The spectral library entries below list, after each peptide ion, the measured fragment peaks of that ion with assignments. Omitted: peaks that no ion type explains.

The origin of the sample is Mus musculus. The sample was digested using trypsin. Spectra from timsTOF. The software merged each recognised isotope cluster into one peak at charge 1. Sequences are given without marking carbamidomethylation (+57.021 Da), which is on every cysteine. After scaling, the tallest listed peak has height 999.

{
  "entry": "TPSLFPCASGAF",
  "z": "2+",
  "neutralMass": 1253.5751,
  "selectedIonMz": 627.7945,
  "msms": [[120.081, 999, "imm. F"], [133.044, 49, "imm. C(cam)"], [166.087, 582, "y1"], [171.113, 77, "a2"], [198.088, 38, "int ASG-H2O"], [199.108, 61, "b2"], [216.099, 79, "int ASG"], [237.124, 87, "y2"], [258.146, 44, "a3"], [286.140, 107, "b3"], [329.128, 64, "int PCA"], [399.225, 51, "b4"], [518.301, 44, "a5"], [528.284, 56, "b5-H2O"], [546.294, 102, "b5"], [709.304, 36, "y7"], [943.439, 44, "b9-H2O"], [1018.467, 41, "b10"]]
}
How sure: 99%

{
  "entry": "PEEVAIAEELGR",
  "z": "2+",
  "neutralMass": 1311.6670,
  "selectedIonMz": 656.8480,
  "msms": [[185.128, 182, "int AI"], [199.108, 318, "a2"], [215.139, 34, "int EL-CO"], [227.103, 561, "b2"], [232.140, 54, "y2"], [243.133, 27, "int EL"], [256.165, 151, "int AIA"], [259.091, 32, "int EE"], [300.156, 30, "int EVA"], [314.172, 43, "int IAE"], [328.151, 36, "a3"], [340.149, 22, "int EEV-H2O"], [345.225, 73, "y3"], [356.145, 759, "b3"], [358.161, 34, "int EEV"], [385.209, 35, "int AIAE"], [455.214, 335, "b4"], [474.267, 87, "y4"], [508.240, 26, "b5-H2O"], [526.251, 342, "b5"], [603.309, 192, "y5"], [639.332, 135, "b6"], [674.346, 746, "y6"], [710.365, 38, "b7"], [787.430, 612, "y7"], [858.468, 999, "y8"], [957.536, 413, "y9"], [1068.576, 31, "y10-H2O"], [1086.580, 653, "y10"], [1215.621, 236, "y11"], [1312.674, 824, "precursor"]]
}
How sure: 90%